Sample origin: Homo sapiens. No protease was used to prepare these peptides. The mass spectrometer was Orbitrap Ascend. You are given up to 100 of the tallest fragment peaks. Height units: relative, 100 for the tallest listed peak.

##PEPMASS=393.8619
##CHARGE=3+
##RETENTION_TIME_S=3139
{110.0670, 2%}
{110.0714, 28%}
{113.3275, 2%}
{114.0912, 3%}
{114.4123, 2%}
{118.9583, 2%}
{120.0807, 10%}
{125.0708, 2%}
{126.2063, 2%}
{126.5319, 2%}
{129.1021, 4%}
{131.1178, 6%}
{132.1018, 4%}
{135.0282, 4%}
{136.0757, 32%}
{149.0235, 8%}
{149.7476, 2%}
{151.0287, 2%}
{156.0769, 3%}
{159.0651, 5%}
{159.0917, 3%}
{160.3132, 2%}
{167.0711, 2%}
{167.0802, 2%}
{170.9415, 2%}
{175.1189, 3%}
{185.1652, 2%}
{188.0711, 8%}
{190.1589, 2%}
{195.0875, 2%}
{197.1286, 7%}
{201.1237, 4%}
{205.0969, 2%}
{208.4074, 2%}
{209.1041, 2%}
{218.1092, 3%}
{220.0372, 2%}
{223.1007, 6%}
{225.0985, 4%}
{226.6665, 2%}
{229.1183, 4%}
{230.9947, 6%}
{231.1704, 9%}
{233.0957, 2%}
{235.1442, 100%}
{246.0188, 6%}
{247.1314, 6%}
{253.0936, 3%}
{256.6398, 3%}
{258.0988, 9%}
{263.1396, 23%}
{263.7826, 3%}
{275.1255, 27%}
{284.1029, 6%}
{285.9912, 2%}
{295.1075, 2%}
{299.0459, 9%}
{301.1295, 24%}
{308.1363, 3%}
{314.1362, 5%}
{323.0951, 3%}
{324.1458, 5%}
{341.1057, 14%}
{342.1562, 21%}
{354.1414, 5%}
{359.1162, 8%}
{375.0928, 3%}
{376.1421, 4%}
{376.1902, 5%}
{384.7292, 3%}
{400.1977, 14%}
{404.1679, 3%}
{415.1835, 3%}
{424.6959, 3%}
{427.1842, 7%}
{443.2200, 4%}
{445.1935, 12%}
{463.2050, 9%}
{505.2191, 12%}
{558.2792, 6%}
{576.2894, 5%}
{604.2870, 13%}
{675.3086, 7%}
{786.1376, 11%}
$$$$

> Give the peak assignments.
205.10: y1; 342.16: y2; 505.22: y3; 604.29: y4; 275.13: b2; 463.21: b4; 576.29: b5; 324.15: y2-H2O; 445.19: b4-H2O; 223.10: b4-H2O^2; 558.28: b5-H2O; 247.13: a2; 400.20: int VYH; 110.07: immonium H; 136.08: immonium Y; 159.09: immonium W

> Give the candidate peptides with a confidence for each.
HHSTIVYHW
Reliability: 99%
Alternatives: none found

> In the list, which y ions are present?
y1, y2, y3 and y4.